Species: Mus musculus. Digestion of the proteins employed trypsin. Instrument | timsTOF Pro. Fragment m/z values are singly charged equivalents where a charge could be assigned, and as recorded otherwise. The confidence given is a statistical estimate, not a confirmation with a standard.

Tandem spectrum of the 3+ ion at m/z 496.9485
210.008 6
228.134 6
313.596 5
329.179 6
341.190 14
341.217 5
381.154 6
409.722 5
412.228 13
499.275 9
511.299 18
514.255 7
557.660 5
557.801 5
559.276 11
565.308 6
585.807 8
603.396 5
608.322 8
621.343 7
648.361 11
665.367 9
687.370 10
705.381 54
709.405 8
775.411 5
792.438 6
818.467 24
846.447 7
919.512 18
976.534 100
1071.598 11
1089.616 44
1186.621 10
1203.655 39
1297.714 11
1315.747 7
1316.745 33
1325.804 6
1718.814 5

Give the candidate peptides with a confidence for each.
  ATINIGTIGHVAHGK | 0.99

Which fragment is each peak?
{"228.134": "int IN", "341.190": "y3", "341.217": "int INI", "412.228": "y4", "511.299": "y5", "648.361": "y6", "705.381": "y7", "709.405": "y14 2+", "818.467": "y8", "919.512": "y9", "976.534": "y10", "1071.598": "y11-H2O", "1089.616": "y11", "1186.621": "y12-NH3", "1203.655": "y12", "1316.745": "y13"}